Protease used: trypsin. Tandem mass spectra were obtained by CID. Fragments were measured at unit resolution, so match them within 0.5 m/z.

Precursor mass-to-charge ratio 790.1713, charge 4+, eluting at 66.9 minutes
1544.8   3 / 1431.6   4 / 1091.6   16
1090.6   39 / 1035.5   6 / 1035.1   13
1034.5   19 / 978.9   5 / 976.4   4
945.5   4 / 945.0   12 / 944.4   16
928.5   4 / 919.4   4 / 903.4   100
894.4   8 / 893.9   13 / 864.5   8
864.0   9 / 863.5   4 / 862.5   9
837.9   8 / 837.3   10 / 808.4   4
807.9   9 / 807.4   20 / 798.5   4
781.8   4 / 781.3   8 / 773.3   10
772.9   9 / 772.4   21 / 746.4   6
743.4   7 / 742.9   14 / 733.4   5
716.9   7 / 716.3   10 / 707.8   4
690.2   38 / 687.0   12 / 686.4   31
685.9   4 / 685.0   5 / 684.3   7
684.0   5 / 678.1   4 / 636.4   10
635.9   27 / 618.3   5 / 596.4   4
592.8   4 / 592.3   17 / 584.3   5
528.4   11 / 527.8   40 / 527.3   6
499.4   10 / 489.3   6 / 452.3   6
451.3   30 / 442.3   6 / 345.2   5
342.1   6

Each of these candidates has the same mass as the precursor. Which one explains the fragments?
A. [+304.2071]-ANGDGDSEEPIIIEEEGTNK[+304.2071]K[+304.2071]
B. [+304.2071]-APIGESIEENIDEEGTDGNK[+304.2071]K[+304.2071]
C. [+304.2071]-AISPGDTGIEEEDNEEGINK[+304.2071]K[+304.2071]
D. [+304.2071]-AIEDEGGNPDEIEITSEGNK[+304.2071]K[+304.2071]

Answer: D ([+304.2071]-AIEDEGGNPDEIEITSEGNK[+304.2071]K[+304.2071]). b and y ions matched: 7 for A, 8 for B, 6 for C and 22 for D.

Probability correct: 99%
Fragment annotation: 451.3 = y1, 442.3 = y2(2+), 499.4 = y3(2+), 527.8 = y4(2+), 592.3 = y5(2+), 635.9 = y6(2+), 686.4 = y7(2+), 742.9 = y8(2+), 807.4 = y9(2+), 864.0 = y10(2+), 1034.5 = y13(2+), 690.2 = y13(3+), 489.3 = b2, 618.3 = b3, 733.4 = b4, 862.5 = b5, 919.4 = b6, 976.4 = b7, 1090.6 = b8, 1431.6 = b11, 716.3 = b11(2+), 1544.8 = b12, 772.9 = b12(2+), 837.3 = b13(2+), 893.9 = b14(2+), 944.4 = b15(2+), 978.9 = b16-18(2+), 452.3 = y1 13C, 863.5 = b5 13C